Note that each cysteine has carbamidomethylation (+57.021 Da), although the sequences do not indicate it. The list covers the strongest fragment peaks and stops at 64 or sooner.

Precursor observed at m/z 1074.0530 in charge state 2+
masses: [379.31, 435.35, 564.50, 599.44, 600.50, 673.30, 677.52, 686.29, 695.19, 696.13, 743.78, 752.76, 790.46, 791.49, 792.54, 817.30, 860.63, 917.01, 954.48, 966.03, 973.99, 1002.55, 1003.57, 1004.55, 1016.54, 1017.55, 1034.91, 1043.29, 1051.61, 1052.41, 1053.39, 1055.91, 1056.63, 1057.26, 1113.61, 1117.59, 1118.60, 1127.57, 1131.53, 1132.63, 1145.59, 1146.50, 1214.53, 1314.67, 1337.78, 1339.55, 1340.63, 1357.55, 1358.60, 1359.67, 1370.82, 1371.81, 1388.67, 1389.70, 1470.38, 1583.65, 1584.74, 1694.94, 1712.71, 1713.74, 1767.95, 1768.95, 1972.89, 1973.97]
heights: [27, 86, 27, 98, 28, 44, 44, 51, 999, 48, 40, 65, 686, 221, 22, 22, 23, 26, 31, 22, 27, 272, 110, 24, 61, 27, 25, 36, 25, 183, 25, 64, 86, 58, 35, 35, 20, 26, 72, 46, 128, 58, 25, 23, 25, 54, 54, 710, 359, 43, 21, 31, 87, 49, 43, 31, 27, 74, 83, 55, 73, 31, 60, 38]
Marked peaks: {"435.35": "y3", "677.52": "y5", "790.46": "y6", "1002.55": "y8", "1131.53": "y9", "1388.67": "y11", "695.19": "y11²⁺", "917.01": "y15²⁺", "973.99": "y16²⁺", "1016.54": "b9", "1145.59": "b10", "1357.55": "b12", "1583.65": "b14", "1712.71": "b15", "1972.89": "b17", "1113.61": "y9-H2O", "1370.82": "y11-H2O", "1371.81": "y11-NH3", "1127.57": "b10-H2O", "1339.55": "b12-H2O", "1340.63": "b12-NH3", "1694.94": "b15-H2O", "1117.59": "a10", "1214.53": "a11", "791.49": "y6+i", "1003.57": "y8+i", "1017.55": "b9+i", "1132.63": "y9+i", "1146.50": "b10+i", "1358.60": "b12+i", "1389.70": "y11+i", "1584.74": "b14+i", "1713.74": "b15+i", "1973.97": "b17+i"}
Peptide: VTNLSEDTREPDLLELFR
Confidence in the match: 0.99
Could also be: none close
Mods: none
Formula: C93H151N25O33
Theoretical neutral mass: 2146.0906 Da
Mass error: +0.4 ppm
Bonds covered: 10 of 17
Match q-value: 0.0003
Source protein: Eukaryotic translation initiation factor 3 subunit G (Os02g0788400, A3AC46)
Position in protein: 212-229
Order taken from the database: V1-T2, L4-D7, T8-R9, P11-D12, L16-F17

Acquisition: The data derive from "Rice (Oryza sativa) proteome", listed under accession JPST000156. Species of origin: Oryza sativa. Sample conditions: material: undifferentiated cultured cells; extract: tryptic digest. enzyme=trypsin. Instrument used: LTQ Orbitrap. Fragment masses are of low resolution, good to about 0.5 m/z.